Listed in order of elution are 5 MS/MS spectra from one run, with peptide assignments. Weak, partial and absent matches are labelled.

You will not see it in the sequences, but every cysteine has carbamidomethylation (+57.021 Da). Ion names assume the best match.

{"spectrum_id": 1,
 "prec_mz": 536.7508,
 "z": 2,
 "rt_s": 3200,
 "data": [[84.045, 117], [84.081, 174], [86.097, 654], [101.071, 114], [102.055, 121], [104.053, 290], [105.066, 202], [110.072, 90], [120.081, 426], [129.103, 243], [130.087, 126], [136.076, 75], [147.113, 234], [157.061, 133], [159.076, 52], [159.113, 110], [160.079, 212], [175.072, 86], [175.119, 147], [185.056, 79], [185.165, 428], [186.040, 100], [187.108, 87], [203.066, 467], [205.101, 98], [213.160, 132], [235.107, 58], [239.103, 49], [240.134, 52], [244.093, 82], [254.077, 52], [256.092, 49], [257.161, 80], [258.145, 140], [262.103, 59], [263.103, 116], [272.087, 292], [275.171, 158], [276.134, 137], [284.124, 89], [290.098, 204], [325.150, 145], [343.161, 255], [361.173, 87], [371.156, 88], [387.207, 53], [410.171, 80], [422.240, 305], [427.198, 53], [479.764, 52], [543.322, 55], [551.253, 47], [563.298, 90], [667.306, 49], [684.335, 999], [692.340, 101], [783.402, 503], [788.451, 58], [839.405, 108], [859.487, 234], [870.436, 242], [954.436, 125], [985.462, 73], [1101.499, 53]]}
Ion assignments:
147.113	y1 +K
275.171	y2 +Q
422.240	y3 +F
684.335	y5 +FD
783.402	y6 +V
870.436	y7 +S
985.462	y8 +N(+0.98)
203.066	b2 +SN(+0.98)
290.098	b3 +S
129.103	y1-H2O
130.087	y1-NH3
257.161	y2-H2O
258.145	y2-NH3
667.306	y5-NH3
185.056	b2-H2O
186.040	b2-NH3
272.087	b3-H2O
371.156	b4-H2O
175.072	a2
262.103	a3
159.113	int SV-CO
187.108	int SV
235.107	int FD-CO
263.103	int FD
276.134	int FQ
410.171	int FDF
84.045	immonium Q-NH3
84.081	immonium K-NH3
101.071	immonium Q
120.081	immonium F
Possible peptides:
1. SN(+0.98)SVFDFQK	99%
Elemental formula: C48H69N11O17
Precursor error: -0.2 ppm
Source protein: Deoxyribonuclease gamma (DNASE1L3, Q13609)
Stretches of unproven order: F5-D6

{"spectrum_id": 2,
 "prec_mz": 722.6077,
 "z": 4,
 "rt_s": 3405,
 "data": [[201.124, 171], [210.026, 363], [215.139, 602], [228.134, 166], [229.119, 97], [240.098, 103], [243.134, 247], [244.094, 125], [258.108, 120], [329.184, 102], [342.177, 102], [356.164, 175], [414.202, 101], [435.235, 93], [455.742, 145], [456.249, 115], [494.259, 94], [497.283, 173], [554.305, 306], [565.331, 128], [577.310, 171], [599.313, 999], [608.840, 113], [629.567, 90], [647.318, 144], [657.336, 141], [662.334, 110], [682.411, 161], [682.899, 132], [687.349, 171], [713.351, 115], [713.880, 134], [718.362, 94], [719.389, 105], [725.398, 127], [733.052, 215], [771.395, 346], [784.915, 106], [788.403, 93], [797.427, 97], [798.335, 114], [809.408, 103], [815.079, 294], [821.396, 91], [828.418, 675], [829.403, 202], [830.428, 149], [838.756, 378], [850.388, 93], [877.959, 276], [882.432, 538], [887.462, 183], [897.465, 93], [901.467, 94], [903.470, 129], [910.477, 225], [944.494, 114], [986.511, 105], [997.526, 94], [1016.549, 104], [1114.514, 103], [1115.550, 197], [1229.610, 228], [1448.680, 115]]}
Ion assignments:
599.313	y10++
830.428	y14++
733.052	y19+++
771.395	y20+++ +N(+0.98)
815.079	y21+++ +M
838.756	y22+++ +A
882.432	y23+++ +M
243.134	b2 +EI
788.403	b14++
877.959	y15-H2O++
356.164	b3-H2O
215.139	a2
718.362	p-NH3++++
647.318	int PHIDPS
Possible peptides:
1. EIMAMN(+0.98)GNRPIPHIDPSRPMTPQQR	75%
2. EIMAMNGN(+0.98)RPIPHIDPSRPMTPQQR	15%
Source protein: Adipocyte enhancer-binding protein 1 (AEBP1, Q8IUX7)

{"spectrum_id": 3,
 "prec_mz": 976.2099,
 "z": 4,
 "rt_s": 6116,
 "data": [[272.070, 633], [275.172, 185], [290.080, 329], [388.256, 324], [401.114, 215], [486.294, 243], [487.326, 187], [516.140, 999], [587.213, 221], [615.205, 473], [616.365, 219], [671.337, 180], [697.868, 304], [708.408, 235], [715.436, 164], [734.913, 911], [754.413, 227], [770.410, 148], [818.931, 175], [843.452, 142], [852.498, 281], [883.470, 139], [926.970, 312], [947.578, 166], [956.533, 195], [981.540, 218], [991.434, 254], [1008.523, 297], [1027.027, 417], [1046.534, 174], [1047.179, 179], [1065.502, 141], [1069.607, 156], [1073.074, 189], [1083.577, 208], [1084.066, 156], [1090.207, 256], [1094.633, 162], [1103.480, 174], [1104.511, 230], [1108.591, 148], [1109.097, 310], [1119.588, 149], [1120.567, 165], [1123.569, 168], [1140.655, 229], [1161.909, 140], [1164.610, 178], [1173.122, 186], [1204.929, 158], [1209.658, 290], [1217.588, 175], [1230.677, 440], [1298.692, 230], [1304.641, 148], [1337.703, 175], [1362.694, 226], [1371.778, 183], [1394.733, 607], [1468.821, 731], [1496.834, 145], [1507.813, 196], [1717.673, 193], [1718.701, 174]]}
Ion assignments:
275.172	y2 +QK
388.256	y3 +L
487.326	y4 +V
616.365	y5 +E
715.436	y6 +V
852.498	y7 +H
981.540	y8 +E
1094.633	y9 +L
1209.658	y10 +D
1337.703	y11 +Q
1394.733	y12 +G
697.868	y12++
1507.813	y13 +L
754.413	y13++
818.931	y14++ +E
926.970	y16++ +SE
1027.027	y18++ +VT
1083.577	y19++ +I
1046.534	y27+++
1090.207	y28+++ +M
290.080	b2 +EC
272.070	b2-H2O
401.114	b3-H2O
516.140	b4-H2O
615.205	b5-H2O
1717.673	b14-H2O
Possible peptides:
1. ECEDVMDWINDKEAIVTSEELGQDLEHVEVLQK as its M+1 isotope	70%
2. ECEDVMDWIN(+0.98)DKEAIVTSEELGQDLEHVEVLQK	15%
Source protein: Spectrin alpha chain, non-erythrocytic 1 (SPTAN1, Q13813)

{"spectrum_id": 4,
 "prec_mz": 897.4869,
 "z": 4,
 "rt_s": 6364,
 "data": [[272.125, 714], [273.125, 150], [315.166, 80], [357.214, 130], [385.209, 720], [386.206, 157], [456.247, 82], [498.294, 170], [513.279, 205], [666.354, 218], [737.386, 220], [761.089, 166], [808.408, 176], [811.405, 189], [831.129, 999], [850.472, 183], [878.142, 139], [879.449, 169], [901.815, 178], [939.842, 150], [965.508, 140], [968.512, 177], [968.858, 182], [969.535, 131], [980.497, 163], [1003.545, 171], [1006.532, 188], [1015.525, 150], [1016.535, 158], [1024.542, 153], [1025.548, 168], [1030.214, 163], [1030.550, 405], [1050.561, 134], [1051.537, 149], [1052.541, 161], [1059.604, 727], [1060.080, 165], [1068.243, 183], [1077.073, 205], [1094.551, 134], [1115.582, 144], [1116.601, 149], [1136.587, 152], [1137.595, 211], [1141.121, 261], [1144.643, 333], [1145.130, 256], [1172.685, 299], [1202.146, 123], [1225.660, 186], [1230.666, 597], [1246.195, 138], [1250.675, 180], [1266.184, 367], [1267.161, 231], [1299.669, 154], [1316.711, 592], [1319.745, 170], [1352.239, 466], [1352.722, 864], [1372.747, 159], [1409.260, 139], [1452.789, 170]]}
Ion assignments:
666.354	y5
737.386	y6 +A
850.472	y7 +I
965.508	y8 +D
1094.551	y9 +E
1144.643	y20++
1202.146	y21++ +D
1230.666	y22++ +G
1266.184	y23++ +A
1316.711	y24++ +T
878.142	y24+++
1352.239	y25++ +A
901.815	y25+++
968.512	y27+++ +SL
1006.532	y28+++ +N
1030.214	y29+++ +A
272.125	b3 +AAE
385.209	b4 +L
498.294	b5 +I
1050.561	y18-H2O++
357.214	a4
315.166	int NSL
386.206	int IANS
1030.550	y29+++ isotope
Possible peptides:
1. AAELIANSLATAGDGLIELRKLEAAEDIAYQLSR as its M+1 isotope	85%
Elemental formula: C156H261N43O53
Source protein: Prohibitin 1 (PHB1, P35232)
Stretches of unproven order: A1-E3, S8-L9, G15-A25, Y30-R34

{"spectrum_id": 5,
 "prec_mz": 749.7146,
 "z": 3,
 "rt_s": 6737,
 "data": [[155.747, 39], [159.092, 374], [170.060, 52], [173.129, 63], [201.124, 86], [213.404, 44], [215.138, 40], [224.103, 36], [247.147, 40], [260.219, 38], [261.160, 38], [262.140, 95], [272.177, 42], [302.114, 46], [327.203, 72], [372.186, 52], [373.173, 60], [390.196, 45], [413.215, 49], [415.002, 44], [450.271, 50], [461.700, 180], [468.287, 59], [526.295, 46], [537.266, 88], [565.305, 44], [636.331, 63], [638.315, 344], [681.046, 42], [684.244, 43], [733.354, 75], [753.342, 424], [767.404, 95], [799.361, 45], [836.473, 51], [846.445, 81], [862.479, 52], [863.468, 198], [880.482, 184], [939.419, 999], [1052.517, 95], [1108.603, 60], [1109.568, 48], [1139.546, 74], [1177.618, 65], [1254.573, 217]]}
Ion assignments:
262.140	y2 +N(+0.98)K
390.196	y3 +Q
537.266	y4 +F
638.315	y5 +T
753.342	y6 +D
939.419	y7 +W
1052.517	y8 +L
1139.546	y9 +S
1254.573	y10 +D
468.287	b5
767.404	b8 +NAN
880.482	b9 +L
1108.603	b11 +LD
372.186	y3-H2O
373.173	y3-NH3
461.700	y7-NH3++
224.103	b3-H2O
450.271	b5-H2O
565.305	b6-NH3
636.331	b7-NH3
862.479	b9-H2O
863.468	b9-NH3
1177.618	b12-H2O
173.129	int SL-CO
201.124	int SL
302.114	int WD
413.215	int LNAN
159.092	immonium W
Possible peptides:
1. GPSLLNANLLDSLWDTFQN(+0.98)K	98%
Elemental formula: C101H155N25O33
Precursor error: +0.0 ppm
Source protein: Collagen alpha-6(VI) chain (COL6A6, A6NMZ7)
Stretches of unproven order: G1-L5, N6-N8, N19-K20

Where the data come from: Derived from Homo sapiens. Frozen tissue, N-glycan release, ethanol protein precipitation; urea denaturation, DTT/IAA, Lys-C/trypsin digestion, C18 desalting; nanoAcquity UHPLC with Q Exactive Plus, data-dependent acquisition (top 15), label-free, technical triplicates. Recorded for this sample: material: lung tissue; clinical group: adjacent non-malignant lung tissue; method: nanoLC-MS/MS, Q Exactive Plus, data-dependent, label-free. Peptides were produced with trypsin as the protease. Dissociation method: HCD.